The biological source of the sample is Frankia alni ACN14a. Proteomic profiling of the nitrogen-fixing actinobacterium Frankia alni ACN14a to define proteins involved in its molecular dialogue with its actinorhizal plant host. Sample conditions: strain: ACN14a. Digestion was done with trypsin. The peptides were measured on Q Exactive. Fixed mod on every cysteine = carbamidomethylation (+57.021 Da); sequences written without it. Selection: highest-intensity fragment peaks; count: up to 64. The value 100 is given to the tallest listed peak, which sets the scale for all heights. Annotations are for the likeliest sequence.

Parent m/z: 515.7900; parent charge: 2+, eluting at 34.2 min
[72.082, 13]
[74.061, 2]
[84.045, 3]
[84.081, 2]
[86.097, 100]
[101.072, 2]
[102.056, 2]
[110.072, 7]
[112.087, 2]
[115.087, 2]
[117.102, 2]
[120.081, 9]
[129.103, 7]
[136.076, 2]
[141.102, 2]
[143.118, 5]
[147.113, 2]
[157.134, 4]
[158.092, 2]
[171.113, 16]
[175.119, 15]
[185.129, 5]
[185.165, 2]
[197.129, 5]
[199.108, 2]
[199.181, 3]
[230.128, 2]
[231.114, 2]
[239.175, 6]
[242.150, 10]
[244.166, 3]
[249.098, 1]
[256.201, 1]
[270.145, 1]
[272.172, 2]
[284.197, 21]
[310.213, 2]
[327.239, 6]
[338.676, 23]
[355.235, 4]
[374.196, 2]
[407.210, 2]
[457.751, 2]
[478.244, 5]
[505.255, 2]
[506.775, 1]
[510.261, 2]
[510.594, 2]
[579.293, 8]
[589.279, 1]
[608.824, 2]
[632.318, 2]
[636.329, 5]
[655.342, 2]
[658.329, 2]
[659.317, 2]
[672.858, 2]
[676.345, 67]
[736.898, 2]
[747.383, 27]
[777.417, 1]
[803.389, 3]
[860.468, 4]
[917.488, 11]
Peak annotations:
* 175.119 = y1+
* 407.210 = y3+
* 478.244 = y4+
* 579.293 = y5+
* 676.345 = y6+
* 338.676 = y6++
* 747.383 = y7+
* 374.196 = y7++
* 860.468 = y8+
* 917.488 = y9+
* 171.113 = b2+
* 284.197 = b3+
* 355.235 = b4+
* 158.092 = y1-NH3+
* 658.329 = y6-H2O+
* 659.317 = y6-NH3+
* 143.118 = a2+
* 256.201 = a3+
* 327.239 = a4+
* 157.134 = int(IA-CO)
* 185.129 = int(IA)
* 199.108 = int(PT)
* 242.150 = int(GIA)
* 270.145 = int(APT)
* 74.061 = imm T
* 86.097 = imm L/I
* 112.087 = imm R-NH3
Putative IDs: {"IGIAPTATMR": "99%"}
Modified residues: none; Calculated mass: 1029.5641 Da; Share of listed intensity explained: 76%; Cleavages seen: 8 of 9; Organism: Frankia alni; Stretches of unproven order: T8-M9